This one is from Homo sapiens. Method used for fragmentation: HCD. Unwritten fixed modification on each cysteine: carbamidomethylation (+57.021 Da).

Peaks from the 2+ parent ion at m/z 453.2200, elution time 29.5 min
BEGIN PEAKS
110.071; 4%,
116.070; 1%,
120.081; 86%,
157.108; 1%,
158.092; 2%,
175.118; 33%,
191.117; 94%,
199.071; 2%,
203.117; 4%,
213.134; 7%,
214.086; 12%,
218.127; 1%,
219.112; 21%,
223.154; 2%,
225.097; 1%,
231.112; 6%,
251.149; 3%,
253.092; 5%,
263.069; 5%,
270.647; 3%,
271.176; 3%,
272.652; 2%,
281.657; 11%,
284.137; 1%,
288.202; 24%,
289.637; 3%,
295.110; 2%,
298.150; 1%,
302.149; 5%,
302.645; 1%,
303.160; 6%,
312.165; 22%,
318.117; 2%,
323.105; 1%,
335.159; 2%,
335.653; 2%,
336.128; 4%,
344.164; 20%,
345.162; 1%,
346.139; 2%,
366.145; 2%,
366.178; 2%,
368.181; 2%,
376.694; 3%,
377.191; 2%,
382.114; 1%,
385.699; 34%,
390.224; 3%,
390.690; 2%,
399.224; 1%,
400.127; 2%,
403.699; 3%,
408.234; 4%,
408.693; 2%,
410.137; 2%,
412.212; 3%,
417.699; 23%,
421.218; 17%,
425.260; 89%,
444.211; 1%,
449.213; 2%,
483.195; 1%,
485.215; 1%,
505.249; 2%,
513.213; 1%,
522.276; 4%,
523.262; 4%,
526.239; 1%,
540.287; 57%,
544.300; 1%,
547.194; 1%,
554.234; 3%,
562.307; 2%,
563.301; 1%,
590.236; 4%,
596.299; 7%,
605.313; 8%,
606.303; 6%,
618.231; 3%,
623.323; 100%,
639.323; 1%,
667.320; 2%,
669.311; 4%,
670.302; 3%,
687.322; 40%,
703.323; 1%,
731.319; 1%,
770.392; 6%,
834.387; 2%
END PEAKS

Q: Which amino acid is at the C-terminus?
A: That is arginine (R).

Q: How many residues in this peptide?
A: It has 7 residues.

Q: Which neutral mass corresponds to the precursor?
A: The calculation (m/z − 1.00728) × 2 returns 904.425 Da.

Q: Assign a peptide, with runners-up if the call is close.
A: {"AFM[Oxidation]DHIR": "90%"}

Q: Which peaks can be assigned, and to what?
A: 623.323 [y5-CH4SO] | 191.117 [a2] | 425.260 [y3] | 120.081 [imm(F)] | 540.287 [y4] | 687.322 [y5] | 385.699 [y6-CH4SO(2+)] | 175.118 [y1] | 288.202 [y2] | 417.699 [y6(2+)] | 312.165 [y5-CH4SO(2+)] | 219.112 [b2] | 344.164 [y5(2+)] | 421.218 [parent-CH4SO(2+)] | 770.392 [y6-CH4SO] | 302.149 [b3-CH4SO] | 253.092 [int DH] | 263.069 [int M[Oxidation]D] | 669.311 [y5-H2O] | 523.262 [y4-NH3] | 408.234 [y3-NH3] | 522.276 [y4-H2O] | 110.071 [imm(H)] | 590.236 [a5] | 270.647 [y4(2+)] | 618.231 [b5] | 251.149 [int HI] | 554.234 [b5-CH4SO] | 670.302 [y5-NH3] | 271.176 [y2-NH3] | 410.137 [int FM[Oxidation]D] | 408.693 [y6-H2O(2+)] | 335.159 [y5-H2O(2+)] | 834.387 [y6] | 366.145 [b3] | 223.154 [int HI-CO] | 295.110 [int FM[Oxidation]] | 158.092 [y1-NH3] | 400.127 [int M[Oxidation]DH] | 366.178 [int DHI] | 335.653 [y5-NH3(2+)] | 667.320 [b6-CH4SO] | 513.213 [int M[Oxidation]DHI] | 703.323 [a6] | 225.097 [int DH-CO] | 157.108 [y1-H2O] | 547.194 [int FM[Oxidation]DH] | 731.319 [b6] | 444.211 [parent-H2O(2+)]

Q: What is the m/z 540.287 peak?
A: For m/z 540.287, the assignment is y4: the last 4 residues (DHIR), charge 1+.